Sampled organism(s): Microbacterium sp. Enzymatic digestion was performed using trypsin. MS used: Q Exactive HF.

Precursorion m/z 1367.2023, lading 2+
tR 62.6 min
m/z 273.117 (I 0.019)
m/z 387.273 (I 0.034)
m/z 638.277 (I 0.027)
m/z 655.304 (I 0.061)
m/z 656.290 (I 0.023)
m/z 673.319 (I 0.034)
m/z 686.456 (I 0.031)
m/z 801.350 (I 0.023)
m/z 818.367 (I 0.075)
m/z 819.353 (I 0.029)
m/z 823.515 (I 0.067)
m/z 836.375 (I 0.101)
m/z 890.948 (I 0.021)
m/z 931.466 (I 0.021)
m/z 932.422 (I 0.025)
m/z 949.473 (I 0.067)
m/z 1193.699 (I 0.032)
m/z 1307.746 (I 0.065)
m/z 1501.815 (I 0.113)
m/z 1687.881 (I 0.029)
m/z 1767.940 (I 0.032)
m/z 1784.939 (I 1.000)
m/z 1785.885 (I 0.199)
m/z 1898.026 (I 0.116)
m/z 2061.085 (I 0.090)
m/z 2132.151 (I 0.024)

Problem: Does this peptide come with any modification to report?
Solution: No, there is none to report.

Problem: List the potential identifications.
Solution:
1. NGTEVTAYIPGEGHNLQEHSLVLVR: 99%

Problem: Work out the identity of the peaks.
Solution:
| m/z | ion |
|---|---|
| 273.117 | b3 |
| 387.273 | y3 |
| 655.304 | b7-H2O |
| 656.290 | b7-NH3 |
| 673.319 | b7 |
| 686.456 | y6 |
| 818.367 | b8-H2O |
| 819.353 | b8-NH3 |
| 823.515 | y7 |
| 836.375 | b8 |
| 931.466 | b9-H2O |
| 932.422 | b9-NH3 |
| 949.473 | b9 |
| 1193.699 | y10 |
| 1307.746 | y11 |
| 1501.815 | y13 |
| 1687.881 | y15 |
| 1767.940 | y16-NH3 |
| 1784.939 | y16 |
| 1898.026 | y17 |
| 2061.085 | y18 |
| 2132.151 | y19 |